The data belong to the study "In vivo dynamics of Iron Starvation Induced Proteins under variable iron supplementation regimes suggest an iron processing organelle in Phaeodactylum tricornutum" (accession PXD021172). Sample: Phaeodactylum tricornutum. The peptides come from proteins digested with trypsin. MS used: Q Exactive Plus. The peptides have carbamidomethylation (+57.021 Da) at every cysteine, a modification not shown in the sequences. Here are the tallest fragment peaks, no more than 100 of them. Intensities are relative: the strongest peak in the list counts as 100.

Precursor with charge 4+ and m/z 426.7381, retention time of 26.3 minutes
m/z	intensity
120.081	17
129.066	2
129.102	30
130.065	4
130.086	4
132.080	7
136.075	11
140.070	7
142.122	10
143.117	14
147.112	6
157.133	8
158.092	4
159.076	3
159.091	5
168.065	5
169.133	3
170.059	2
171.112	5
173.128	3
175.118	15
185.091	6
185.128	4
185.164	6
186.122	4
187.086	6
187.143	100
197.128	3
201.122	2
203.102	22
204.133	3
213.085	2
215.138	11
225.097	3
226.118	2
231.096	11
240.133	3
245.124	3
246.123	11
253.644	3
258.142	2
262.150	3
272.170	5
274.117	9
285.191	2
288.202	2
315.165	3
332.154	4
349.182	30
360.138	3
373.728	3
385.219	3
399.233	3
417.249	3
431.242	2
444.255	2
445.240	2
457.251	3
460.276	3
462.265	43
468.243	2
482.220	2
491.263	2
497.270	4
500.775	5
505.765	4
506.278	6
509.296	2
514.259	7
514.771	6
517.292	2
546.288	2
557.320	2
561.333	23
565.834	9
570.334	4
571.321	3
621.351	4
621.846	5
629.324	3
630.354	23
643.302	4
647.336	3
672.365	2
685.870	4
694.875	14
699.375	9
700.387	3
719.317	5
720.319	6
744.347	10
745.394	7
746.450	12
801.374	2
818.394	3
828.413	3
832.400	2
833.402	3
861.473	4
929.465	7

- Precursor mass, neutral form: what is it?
  The value is 1702.923 Da, the product of (m/z − 1.00728) and 4.

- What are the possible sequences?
  TITEEIRDGKVISSR [high, 99%]

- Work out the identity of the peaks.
  y1-NH3	158.092
int IS-CO	173.128
y1	175.118
int GK	186.122
a2	187.143
b2-H2O	197.128
int IS	201.122
int TE-CO	203.102
int TE-H2O	213.085
b2	215.138
int TE	231.096
y2-NH3	245.124
y2	262.150
int GKV	285.191
y3-NH3	332.154
y3	349.182
int TEE	360.138
y7 2+	373.728
int IRD	385.219
int EIR	399.233
y8 2+	431.242
y4-H2O	444.255
y4-NH3	445.240
int RDGK	457.251
y4	462.265
y13 3+	497.270
y9-NH3 2+	500.775
y9 2+	509.296
int EIRD	514.259
y10-NH3 2+	557.320
y5	561.333
y10 2+	565.834
y11-H2O 2+	621.351
y11 2+	630.354
y12-H2O 2+	685.870
y12 2+	694.875
y13 2+	745.394
y7	746.450
y8	861.473

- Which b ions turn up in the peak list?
  b2.

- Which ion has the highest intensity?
  The peak at m/z 187.143 is the ion a2, which here means the first 2 residues (TI), charge 1+, minus CO.

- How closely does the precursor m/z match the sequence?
  Calculation gives m/z 426.7376, hence an error of +1.1 ppm.

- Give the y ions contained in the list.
  y1, y2, y3, y4, y5, y7, y8, y9, y10, y11, y12 and y13.